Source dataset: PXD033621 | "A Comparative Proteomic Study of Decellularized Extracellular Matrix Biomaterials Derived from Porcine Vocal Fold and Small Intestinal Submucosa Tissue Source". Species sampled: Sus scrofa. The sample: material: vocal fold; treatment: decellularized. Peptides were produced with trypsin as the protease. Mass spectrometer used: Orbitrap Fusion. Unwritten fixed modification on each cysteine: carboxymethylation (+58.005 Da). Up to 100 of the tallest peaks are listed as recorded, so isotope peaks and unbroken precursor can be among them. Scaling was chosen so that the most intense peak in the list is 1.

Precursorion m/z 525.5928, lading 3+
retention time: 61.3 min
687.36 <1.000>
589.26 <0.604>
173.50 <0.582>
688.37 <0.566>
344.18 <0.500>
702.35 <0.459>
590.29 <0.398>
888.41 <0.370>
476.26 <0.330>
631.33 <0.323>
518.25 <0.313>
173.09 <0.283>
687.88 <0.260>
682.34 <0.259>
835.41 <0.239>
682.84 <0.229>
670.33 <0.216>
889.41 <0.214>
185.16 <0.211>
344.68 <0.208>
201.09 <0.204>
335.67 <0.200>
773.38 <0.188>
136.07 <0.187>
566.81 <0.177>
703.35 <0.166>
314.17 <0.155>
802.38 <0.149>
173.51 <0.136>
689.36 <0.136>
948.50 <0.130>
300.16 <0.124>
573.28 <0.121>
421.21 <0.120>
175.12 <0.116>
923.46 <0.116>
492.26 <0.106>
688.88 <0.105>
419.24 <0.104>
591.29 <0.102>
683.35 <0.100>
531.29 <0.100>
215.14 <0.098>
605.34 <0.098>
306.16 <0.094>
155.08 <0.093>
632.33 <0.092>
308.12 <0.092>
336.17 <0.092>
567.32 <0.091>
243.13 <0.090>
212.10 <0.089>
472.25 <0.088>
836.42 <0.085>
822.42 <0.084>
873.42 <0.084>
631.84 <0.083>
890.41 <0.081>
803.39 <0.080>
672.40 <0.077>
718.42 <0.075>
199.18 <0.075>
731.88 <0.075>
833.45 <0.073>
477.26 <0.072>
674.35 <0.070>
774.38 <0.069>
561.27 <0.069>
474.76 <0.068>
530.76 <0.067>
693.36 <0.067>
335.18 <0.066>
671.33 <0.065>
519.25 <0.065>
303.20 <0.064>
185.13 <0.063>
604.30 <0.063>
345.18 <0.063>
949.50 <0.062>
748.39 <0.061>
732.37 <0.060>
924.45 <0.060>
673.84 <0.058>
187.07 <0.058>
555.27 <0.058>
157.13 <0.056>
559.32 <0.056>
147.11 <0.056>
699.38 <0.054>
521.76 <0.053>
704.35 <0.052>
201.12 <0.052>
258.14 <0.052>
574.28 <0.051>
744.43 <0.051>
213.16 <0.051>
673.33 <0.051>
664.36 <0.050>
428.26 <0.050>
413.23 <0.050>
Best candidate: KECGILADPNGPFR
ID confidence: very strong
Monoisotopic mass: 1573.7559 Da; Bond coverage: 8 of 13; Measured neutral mass: 1573.757 Da; Order not shown by the fragments: K1-E2, C3-I5, P9-N10, P12-F13
Assigned peaks:
  175.12 y1
  258.14 b2
  300.16 internal-LAD
  335.67 y6-NH3(2+)
  336.17 y6-NH3(2+) iso1
  344.18 y6(2+)
  344.68 y6(2+) iso1
  345.18 y6(2+) iso2
  419.24 y3
  476.26 y4
  477.26 y4 iso1
  561.27 a5
  573.28 y5-NH3
  589.26 b5
  670.33 y6-NH3
  671.33 y6-NH3 iso1
  687.36 y6
  688.37 y6 iso1
  689.36 y6 iso2
  702.35 b6
  703.35 b6 iso1
  704.35 b6 iso2
  773.38 b7
  774.38 b7 iso1
  802.38 y7
  803.39 y7 iso1
  873.42 y8
  888.41 b8
  889.41 b8 iso1
  890.41 b8 iso2